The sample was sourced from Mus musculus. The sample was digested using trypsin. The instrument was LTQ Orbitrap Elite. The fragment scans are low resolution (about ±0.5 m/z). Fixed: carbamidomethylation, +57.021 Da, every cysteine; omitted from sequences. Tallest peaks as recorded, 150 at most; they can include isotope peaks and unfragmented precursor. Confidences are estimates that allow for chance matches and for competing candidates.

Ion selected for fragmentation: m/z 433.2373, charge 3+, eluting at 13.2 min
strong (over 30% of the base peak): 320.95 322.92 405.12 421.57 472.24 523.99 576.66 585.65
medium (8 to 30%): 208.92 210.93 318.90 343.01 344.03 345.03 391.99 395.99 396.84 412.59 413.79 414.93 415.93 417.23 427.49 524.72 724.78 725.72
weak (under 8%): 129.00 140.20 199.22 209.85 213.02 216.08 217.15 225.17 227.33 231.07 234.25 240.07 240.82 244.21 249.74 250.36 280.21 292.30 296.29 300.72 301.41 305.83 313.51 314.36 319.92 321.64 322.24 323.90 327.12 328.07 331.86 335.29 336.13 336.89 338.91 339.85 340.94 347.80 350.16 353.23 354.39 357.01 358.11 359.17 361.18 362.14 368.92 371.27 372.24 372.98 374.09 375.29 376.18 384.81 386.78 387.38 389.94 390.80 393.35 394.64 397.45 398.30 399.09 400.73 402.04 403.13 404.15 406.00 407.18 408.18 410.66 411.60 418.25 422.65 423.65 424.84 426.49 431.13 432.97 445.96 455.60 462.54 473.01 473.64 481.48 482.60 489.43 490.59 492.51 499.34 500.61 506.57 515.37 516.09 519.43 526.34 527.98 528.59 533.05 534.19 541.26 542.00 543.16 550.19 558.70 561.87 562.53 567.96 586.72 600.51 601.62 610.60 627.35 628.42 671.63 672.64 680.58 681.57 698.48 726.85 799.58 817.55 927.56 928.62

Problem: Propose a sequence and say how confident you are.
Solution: SRIDQAQKHSK (firm, 99%)

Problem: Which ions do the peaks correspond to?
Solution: [(234.25, "y2"), (353.23, "y3-H2O"), (371.27, "y3"), (372.24, "y3 isotope"), (413.79, "y7(2+)"), (427.49, "p-H2O(3+)"), (472.24, "b4"), (499.34, "y4"), (523.99, "b9-H2O(2+)"), (527.98, "y9(2+)"), (576.66, "b10(2+)"), (627.35, "y5"), (698.48, "y6")]

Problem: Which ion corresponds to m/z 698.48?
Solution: Ion y6 is the peak at m/z 698.48: the last 6 residues (AQKHSK), charge 1+.

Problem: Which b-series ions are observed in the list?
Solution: b4 and b10.

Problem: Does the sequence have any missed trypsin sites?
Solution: 2 found, after R2 and K8.

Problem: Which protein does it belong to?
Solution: Troponin T, fast skeletal muscle (Tnnt3, Q9QZ47), residues 247 to 257.